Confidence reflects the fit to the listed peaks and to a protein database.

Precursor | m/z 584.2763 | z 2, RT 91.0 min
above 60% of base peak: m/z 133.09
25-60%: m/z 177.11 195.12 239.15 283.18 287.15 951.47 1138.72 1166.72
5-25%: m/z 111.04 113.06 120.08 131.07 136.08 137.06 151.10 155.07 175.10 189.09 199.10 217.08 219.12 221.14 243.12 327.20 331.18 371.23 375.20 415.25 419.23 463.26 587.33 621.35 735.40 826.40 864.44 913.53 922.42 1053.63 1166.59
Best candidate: SESENWRIF (high)
Modified residues: none
Chemical formula: C52H74N14O17
Monoisotopic mass: 1166.5356 Da
Precursor mass error: +2.1 ppm
Share of listed intensity explained: 15%
Source protein: GRB10-interacting GYF protein 2 (GIGYF2, Q6Y7W6)
Order taken from the database: S1-E2, W6-F9
Fragment assignments:
* 120.08 = F immonium
* 189.09 = a_2
* 217.08 = b_2
* 621.35 = y_4
* 735.40 = y_5
* 864.44 = y_6
* 951.47 = y_7

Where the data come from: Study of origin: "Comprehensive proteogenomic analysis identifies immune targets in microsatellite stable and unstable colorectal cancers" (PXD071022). The sample derives from Homo sapiens. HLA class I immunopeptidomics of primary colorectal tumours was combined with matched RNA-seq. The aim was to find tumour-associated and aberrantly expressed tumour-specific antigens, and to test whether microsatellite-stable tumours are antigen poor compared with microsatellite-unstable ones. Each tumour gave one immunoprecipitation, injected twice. Sample conditions: material: primary tumor tissue (colon); clinical group: colorectal adenocarcinoma; extract: HLA class I peptides (W6/32 immunoprecipitation). The peptides were not produced by a protease digestion step. Run on Orbitrap Ascend.